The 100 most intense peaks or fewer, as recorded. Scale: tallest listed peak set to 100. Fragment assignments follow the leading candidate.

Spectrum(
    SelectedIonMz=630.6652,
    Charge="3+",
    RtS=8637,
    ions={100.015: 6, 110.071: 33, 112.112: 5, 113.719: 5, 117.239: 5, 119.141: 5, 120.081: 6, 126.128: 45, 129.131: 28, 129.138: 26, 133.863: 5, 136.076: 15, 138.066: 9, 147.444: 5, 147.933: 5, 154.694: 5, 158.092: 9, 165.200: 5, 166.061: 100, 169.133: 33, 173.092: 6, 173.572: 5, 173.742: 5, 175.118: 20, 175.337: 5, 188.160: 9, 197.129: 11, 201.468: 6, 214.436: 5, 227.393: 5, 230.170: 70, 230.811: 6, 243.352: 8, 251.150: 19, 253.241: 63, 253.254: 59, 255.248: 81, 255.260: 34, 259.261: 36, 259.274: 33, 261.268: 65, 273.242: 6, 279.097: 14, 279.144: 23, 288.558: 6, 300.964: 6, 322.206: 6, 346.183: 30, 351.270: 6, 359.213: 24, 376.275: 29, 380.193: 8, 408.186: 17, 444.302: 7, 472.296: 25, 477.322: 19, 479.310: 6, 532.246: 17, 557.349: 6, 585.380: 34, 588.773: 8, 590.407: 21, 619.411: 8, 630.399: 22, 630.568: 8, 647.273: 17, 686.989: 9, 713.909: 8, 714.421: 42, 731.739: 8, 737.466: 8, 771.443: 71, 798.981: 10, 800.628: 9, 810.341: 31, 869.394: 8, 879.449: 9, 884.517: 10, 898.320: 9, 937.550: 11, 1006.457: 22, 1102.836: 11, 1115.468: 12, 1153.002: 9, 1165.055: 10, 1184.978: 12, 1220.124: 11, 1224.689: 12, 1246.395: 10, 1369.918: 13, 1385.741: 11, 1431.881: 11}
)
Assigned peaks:
y1: 175.118
y3: 346.183
y5: 532.246
y6: 647.273
y7: 810.341
y9: 1006.457
b1: 359.213
b2: 472.296
b3: 585.380
b4: 714.421
b5: 771.443
y1-NH3: 158.092
a2: 444.302
Y immonium: 136.076
tag ion: 230.170
tag reporter: 126.128
tag reporter: 129.131
tag reporter: 129.138
Best candidate: [TMT6plex]-ELLEGIPVYDADGNR [confident]
Modified residues: a TMT 6/10/11-plex tag on the N-terminus
Formula: C80[13C]4H133N20[15N]O28
Monoisotopic mass: 1888.9733 Da
Precursor mass error: +0.2 ppm
Explained intensity: 32%
Species: Mytilus galloprovincialis

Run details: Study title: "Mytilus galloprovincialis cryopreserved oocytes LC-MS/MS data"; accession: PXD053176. Taxonomy: Mytilus galloprovincialis. Proteins were proteolysed with trypsin. Data acquired on LTQ Orbitrap Elite.